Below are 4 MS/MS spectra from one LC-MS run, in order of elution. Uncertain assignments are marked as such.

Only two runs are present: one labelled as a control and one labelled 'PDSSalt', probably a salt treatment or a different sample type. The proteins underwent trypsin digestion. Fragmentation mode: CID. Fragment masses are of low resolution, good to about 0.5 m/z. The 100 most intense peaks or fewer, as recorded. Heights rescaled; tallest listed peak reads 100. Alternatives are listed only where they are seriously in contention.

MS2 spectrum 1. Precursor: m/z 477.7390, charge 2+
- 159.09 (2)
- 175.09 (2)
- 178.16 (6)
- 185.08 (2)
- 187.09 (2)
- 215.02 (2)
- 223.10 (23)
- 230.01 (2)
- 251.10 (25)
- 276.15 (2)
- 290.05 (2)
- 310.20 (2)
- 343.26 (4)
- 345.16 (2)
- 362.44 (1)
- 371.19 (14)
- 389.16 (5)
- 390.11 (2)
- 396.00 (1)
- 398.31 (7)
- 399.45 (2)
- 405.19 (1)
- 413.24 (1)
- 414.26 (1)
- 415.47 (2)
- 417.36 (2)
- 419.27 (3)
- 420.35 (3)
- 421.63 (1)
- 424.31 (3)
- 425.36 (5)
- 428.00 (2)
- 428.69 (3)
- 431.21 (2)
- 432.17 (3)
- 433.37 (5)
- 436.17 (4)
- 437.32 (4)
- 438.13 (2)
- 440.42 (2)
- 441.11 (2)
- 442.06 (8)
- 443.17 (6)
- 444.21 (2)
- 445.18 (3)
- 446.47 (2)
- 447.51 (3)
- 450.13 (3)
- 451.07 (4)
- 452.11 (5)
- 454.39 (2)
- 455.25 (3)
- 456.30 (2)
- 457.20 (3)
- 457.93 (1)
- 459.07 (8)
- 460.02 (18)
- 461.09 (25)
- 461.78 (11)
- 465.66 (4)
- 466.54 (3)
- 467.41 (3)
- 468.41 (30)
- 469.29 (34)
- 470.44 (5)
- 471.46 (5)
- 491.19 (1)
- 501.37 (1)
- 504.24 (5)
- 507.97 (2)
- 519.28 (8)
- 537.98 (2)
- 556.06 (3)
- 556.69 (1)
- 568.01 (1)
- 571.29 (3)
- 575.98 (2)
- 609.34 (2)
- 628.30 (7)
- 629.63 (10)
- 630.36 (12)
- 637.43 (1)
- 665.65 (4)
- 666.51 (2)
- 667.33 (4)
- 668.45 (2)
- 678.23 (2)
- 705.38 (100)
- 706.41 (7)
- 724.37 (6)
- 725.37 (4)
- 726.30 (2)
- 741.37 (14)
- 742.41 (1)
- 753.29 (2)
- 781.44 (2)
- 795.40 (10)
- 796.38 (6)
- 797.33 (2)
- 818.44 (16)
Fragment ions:
468.41  precursor-H2O 2+
371.19  y3-H2O
795.40  y7
796.38  y7 13C
724.37  y6
389.16  y3
504.24  y4
667.33  y5
432.17  b5-H2O
450.13  b5
175.09  y1
390.11  y3 13C
Candidate: SAAGYDLTR isolated at M+1 (prob. 0.90)

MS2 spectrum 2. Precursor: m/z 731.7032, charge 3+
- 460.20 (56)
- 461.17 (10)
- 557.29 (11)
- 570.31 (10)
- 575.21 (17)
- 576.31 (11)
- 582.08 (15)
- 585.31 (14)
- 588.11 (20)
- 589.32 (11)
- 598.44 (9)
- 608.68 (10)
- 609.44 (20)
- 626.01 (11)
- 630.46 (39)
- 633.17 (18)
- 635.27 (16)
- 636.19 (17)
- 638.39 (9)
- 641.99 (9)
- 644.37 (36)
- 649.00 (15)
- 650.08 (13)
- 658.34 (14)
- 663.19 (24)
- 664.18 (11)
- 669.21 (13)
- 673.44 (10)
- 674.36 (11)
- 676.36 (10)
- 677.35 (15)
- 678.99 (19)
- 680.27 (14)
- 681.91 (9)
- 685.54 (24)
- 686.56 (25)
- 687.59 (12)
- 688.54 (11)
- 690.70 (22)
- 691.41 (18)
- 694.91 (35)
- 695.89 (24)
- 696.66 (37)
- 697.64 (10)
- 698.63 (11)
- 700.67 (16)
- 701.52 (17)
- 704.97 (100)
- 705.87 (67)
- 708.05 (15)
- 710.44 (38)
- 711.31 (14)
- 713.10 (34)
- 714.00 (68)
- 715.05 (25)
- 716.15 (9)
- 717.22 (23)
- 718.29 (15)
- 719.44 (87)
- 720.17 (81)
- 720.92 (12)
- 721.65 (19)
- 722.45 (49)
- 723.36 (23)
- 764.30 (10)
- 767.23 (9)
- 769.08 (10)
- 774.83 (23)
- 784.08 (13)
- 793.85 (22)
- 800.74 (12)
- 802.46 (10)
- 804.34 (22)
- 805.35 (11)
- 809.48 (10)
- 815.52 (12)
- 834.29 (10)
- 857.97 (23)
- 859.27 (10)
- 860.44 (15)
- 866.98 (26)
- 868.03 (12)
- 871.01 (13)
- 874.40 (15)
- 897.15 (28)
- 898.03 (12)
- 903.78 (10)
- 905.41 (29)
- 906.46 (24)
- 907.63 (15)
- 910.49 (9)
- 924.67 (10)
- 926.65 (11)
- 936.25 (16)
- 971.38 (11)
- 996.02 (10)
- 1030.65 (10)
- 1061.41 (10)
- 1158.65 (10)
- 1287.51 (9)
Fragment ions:
460.20  y4
644.37  b13 2+
694.91  b14 2+
905.41  y8
866.98  b17 2+
717.22  y6
804.34  y7
588.11  y5 or b12 2+
575.21  b6
805.35  y7 13C
809.48  y15 2+
461.17  y4 13C
1061.41  b11
1287.51  b13
Candidate: SDTGTISQLSALLTSEQPESK isolated at M+1 (prob. 0.90)

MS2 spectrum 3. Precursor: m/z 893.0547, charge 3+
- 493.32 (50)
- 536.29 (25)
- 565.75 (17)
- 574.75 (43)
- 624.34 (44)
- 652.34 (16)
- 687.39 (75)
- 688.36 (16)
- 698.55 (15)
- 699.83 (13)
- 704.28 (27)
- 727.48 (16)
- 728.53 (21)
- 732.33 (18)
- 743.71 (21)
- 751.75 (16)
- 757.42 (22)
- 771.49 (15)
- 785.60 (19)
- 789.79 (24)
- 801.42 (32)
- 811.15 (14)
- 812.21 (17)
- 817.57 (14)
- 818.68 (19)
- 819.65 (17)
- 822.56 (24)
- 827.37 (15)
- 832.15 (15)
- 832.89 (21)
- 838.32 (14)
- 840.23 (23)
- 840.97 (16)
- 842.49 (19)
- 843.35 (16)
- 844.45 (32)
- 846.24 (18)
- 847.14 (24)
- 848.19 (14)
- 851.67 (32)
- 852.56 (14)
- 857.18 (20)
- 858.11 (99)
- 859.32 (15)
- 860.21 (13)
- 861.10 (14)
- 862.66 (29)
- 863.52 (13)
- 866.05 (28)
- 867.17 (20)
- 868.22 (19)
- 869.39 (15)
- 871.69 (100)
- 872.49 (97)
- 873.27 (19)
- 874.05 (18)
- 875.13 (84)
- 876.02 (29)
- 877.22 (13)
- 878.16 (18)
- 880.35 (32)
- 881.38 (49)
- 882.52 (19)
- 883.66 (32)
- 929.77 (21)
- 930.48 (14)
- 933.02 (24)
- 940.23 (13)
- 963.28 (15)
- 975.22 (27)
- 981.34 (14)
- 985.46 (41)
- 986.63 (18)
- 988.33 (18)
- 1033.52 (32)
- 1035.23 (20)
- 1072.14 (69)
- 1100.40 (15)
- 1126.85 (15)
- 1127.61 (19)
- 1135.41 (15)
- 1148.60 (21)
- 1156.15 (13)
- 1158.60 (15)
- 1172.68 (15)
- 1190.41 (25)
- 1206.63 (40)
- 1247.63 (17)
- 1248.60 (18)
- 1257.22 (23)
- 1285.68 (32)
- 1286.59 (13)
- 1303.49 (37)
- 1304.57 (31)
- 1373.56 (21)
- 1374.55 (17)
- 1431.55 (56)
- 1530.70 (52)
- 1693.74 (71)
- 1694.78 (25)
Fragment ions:
687.39  y13 2+
1303.49  b10
851.67  y16 2+
1033.52  y9
1304.57  b10 13C
975.22  b7
1190.41  b9
822.56  b14 2+
933.02  y17 2+
743.71  y14 2+
1373.56  y13
732.33  y6
812.21  b6
1374.55  y13 13C
727.48  b12-H2O 2+
Candidate: C[Carbamidomethyl]FELDFYSQLPAATGEDGQENER isolated at M+1 (prob. 0.70)

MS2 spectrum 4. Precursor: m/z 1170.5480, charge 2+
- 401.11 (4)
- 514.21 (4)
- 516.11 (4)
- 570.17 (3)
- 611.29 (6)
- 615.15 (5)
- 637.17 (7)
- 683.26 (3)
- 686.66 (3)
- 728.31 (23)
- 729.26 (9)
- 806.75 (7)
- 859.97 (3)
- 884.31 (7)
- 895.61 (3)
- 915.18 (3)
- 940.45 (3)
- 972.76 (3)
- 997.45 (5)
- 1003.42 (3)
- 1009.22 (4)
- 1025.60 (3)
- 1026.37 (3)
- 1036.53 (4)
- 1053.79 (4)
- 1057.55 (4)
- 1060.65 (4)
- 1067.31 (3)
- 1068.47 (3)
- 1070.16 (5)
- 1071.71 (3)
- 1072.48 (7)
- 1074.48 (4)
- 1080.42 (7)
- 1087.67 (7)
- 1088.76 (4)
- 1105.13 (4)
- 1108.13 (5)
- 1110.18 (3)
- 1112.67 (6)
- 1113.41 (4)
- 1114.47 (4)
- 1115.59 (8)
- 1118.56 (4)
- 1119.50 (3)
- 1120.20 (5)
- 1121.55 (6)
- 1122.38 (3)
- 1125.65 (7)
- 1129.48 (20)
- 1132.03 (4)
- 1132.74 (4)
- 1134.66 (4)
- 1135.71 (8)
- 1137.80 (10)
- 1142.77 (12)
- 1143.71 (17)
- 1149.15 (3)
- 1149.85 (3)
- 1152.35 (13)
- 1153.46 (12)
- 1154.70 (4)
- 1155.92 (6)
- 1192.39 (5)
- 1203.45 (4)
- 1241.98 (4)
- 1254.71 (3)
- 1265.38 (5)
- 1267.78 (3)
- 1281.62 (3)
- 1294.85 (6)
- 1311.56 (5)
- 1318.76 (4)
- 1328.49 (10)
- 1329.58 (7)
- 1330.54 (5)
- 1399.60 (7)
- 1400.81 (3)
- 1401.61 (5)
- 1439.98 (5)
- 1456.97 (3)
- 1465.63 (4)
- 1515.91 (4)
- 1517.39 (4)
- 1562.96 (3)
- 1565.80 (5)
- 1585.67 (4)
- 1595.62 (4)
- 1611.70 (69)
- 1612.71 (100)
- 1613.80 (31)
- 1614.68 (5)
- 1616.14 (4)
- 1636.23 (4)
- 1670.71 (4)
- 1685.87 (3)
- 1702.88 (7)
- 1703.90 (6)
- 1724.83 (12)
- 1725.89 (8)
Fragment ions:
1611.70  y14
728.31  b6
1724.83  y15
1328.49  y11
729.26  b6 13C
1725.89  y15 13C
1329.58  y11 13C
884.31  y7
1399.60  y12
615.15  b5
997.45  y8
1311.56  y11-NH3
516.11  b4
401.11  b3
940.45  b8
1685.87  b15
Candidate: WVDDVIPDAPYAITEDFMNK isolated at M+1 (prob. 0.99)